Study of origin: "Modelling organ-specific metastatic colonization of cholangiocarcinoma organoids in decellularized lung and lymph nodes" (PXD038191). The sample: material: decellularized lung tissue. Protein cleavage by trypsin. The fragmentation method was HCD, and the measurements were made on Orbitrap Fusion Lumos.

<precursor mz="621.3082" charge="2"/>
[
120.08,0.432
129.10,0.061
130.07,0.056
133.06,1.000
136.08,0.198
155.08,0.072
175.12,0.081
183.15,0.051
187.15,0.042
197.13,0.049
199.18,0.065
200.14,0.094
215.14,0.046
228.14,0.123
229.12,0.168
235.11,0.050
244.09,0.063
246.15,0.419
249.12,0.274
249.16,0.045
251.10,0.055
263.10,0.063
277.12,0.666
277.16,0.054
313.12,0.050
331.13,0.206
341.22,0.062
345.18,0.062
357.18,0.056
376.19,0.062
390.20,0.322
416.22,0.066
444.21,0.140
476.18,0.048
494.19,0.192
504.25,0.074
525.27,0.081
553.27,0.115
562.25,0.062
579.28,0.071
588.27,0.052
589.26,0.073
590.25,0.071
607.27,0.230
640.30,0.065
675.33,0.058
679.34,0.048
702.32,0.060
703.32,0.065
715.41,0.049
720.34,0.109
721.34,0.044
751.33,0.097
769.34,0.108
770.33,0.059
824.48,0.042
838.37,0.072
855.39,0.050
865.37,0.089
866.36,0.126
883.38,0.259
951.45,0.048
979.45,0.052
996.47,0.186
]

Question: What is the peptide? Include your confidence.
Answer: {"FEIYSENILN": "99%"}

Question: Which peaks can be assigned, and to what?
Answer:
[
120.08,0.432 immonium F
129.10,0.061 unknown
130.07,0.056 unknown
133.06,1.000 y1
136.08,0.198 immonium Y
155.08,0.072 unknown
175.12,0.081 unknown
183.15,0.051 unknown
187.15,0.042 unknown
197.13,0.049 unknown
199.18,0.065 unknown
200.14,0.094 unknown
215.14,0.046 unknown
228.14,0.123 y2-H2O
229.12,0.168 y2-NH3
235.11,0.050 unknown
244.09,0.063 EN internal
246.15,0.419 y2
249.12,0.274 a2
249.16,0.045 IY-CO internal
251.10,0.055 YS internal
263.10,0.063 unknown
277.12,0.666 b2
277.16,0.054 IY internal
313.12,0.050 SEN-H2O internal
331.13,0.206 SEN internal
341.22,0.062 y3-H2O
345.18,0.062 unknown
357.18,0.056 ENI internal
376.19,0.062 unknown
390.20,0.322 b3
416.22,0.066 unknown
444.21,0.140 SENI internal
476.18,0.048 unknown
494.19,0.192 YSEN internal
504.25,0.074 unknown
525.27,0.081 a4
553.27,0.115 b4
562.25,0.062 unknown
579.28,0.071 unknown
588.27,0.052 unknown
589.26,0.073 unknown
590.25,0.071 unknown
607.27,0.230 unknown
640.30,0.065 b5
675.33,0.058 unknown
679.34,0.048 unknown
702.32,0.060 unknown
703.32,0.065 unknown
715.41,0.049 unknown
720.34,0.109 unknown
721.34,0.044 unknown
751.33,0.097 b6-H2O
769.34,0.108 b6
770.33,0.059 unknown
824.48,0.042 unknown
838.37,0.072 unknown
855.39,0.050 a7
865.37,0.089 b7-H2O
866.36,0.126 b7-NH3
883.38,0.259 b7
951.45,0.048 unknown
979.45,0.052 b8-NH3
996.47,0.186 b8
]